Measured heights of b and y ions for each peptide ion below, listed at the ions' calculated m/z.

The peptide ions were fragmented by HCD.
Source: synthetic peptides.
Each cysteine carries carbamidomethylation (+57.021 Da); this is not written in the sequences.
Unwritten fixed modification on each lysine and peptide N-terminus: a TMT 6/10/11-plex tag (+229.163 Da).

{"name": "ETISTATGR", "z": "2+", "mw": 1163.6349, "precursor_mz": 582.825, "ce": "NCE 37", "mz_array": [175.119,232.140,359.213,404.225,460.260,505.273,573.345,592.305,660.377,705.389,761.424,806.437,832.461,933.509,990.531], "intensity_array": [100,10,37,10,42,13,42,31,48,20,58,78,52,21,37], "ann": ["y1","y2","b1","y4","b2","y5","b3","y6","b4","y7","b5","y8","b6","b7","b8"]}

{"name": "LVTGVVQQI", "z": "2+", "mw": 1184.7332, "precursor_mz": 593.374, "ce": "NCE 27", "mz_array": [132.102,260.160,343.254,388.219,442.323,487.287,543.370,600.392,699.460,798.529,926.587,1054.646], "intensity_array": [3,30,2,10,6,3,3,14,100,90,51,3], "ann": ["y1","y2","b1","y3","b2","y4","b3","b4","b5","b6","b7","b8"]}

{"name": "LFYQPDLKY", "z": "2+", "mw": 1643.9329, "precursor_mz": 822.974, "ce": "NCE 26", "mz_array": [343.254,490.323,539.339,652.423,653.386,732.437,767.450,781.445,864.503,992.561,993.524,1106.608,1155.625,1302.693], "intensity_array": [36,30,12,62,30,57,4,82,100,23,57,6,31,46], "ann": ["b1","b2","y2","y3","b3","b8^2+","y4","b4","y5","y6","b6","b7","y7","y8"]}

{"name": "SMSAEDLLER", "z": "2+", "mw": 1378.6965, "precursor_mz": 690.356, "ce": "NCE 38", "mz_array": [175.119,304.162,317.202,417.246,448.243,530.330,535.275,606.312,645.357,735.354,774.399,845.436,850.381,932.468,963.465,1063.509,1076.550,1205.592], "intensity_array": [100,9,29,6,16,83,17,17,14,15,2,3,81,7,22,5,5,7], "ann": ["y1","y2","b1","y3","b2","y4","b3","b4","y5","b5","y6","y7","b6","y8","b7","y9","b8","b9"]}

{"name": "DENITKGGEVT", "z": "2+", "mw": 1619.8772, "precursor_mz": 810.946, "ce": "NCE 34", "mz_array": [345.197,474.240,580.340,588.283,608.851,637.361,701.367,701.883,751.417,802.414,819.477,920.525,1033.609,1216.694,1276.695], "intensity_array": [100,12,16,17,10,17,22,73,31,27,8,11,4,3,17], "ann": ["b1","b2","b6^2+","b3","b7^2+","b8^2+","b4","b9^2+","b10^2+","b5","y6","y7","y8","b7","y10"]}

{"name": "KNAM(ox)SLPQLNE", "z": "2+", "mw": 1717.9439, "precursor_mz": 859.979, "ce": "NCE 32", "mz_array": [148.060,262.103,375.187,503.246,503.791,560.333,587.428,600.299,608.860,672.889,701.471,713.383,729.431,772.508,786.453,919.544,1006.576,1119.660,1344.771], "intensity_array": [2,13,9,3,51,100,13,53,11,67,8,2,15,11,9,8,19,38,3], "ann": ["y1","y2","y3","y4","b5^2+","b6^2+","b1","y5","b7^2+","b8^2+","b2","y6","b9^2+","b3","b10^2+","b4","b5","b6","b8"]}

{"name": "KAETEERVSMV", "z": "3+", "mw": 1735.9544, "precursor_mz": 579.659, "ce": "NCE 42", "mz_array": [118.086,249.127,294.218,329.736,394.258,444.781,509.303,573.824,587.428,591.328,720.371,849.413,950.461,1150.541], "intensity_array": [25,17,32,21,55,34,100,59,8,23,42,7,20,21], "ann": ["y1","y2","b1^2+","b2^2+","b3^2+","b4^2+","b5^2+","b6^2+","b1","y5","y6","y7","y8","y10"]}

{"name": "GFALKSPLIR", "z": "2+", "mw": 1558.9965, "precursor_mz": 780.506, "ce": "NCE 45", "mz_array": [175.119,287.192,288.203,401.287,434.260,488.323,498.340,505.297,528.361,531.839,563.879,580.366,585.372,618.381,636.908,637.413,693.450,942.630,975.639,1055.714,1062.671,1126.751,1272.808,1273.819], "intensity_array": [100,64,11,2,59,21,41,98,2,28,2,3,22,59,12,7,2,7,14,7,6,8,3,5], "ann": ["y1","b1","y2","y3","b2","b5^2+","y4","b3","y7^2+","b6^2+","y8^2+","b7^2+","y5","b4","b8^2+","y9^2+","b9^2+","y6","b5","y7","b6","y8","b8","y9"]}

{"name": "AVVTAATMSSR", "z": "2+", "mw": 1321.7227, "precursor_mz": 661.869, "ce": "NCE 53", "mz_array": [175.119,262.151,301.207,349.183,400.276,480.223,499.344,581.271,600.392,652.308,671.429,723.345,742.466,824.393,923.461], "intensity_array": [43,8,100,7,67,5,34,2,32,2,20,2,8,2,1], "ann": ["y1","y2","b1","y3","b2","y4","b3","y5","b4","y6","b5","y7","b6","y8","y9"]}

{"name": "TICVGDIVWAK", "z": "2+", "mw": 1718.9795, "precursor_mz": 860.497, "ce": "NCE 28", "mz_array": [331.218,376.276,444.302,447.313,604.333,633.392,703.401,732.461,760.422,845.545,875.449,960.572,988.534,1017.593,1087.602,1116.661,1273.681,1276.692,1344.718,1389.776], "intensity_array": [64,86,66,63,43,77,43,36,12,83,100,13,32,36,38,8,15,20,8,9], "ann": ["b1","y1","b2","y2","b3","y3","b4","y4","b5","y5","b6","y6","b7","y7","b8","y8","b9","y9","b10","y10"]}

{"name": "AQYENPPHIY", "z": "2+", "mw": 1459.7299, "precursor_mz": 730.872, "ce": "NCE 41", "mz_array": [301.207,429.266,432.224,529.277,592.329,626.330,721.372,835.415,932.468], "intensity_array": [11,38,3,2,33,6,53,100,2], "ann": ["b1","b2","y3","y4","b3","y5","b4","b5","b6"]}

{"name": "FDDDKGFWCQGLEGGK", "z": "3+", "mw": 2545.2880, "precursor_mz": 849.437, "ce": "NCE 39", "mz_array": [376.276,377.239,433.297,490.319,492.266,540.292,568.803,607.292,619.361,642.337,722.319,732.445,735.377,789.467,815.392,879.422,907.932,912.995,917.525,964.474,970.509,1028.022,1028.996,1077.556,1079.577,1085.536,1136.599,1263.635,1283.667,1467.725,1469.747], "intensity_array": [48,18,25,100,44,12,19,53,61,32,56,19,20,53,16,15,21,17,12,8,11,5,9,17,3,4,5,6,9,5,3], "ann": ["y1","b1","y2","y3","b2","b5^2+","b6^2+","b3","y4","b7^2+","b4","y5","b8^2+","y6","b9^2+","b10^2+","b11^2+","y12^2+","y7","b12^2+","y13^2+","y14^2+","b13^2+","y8","b5","y15^2+","b6","y9","b7","y11","b8"]}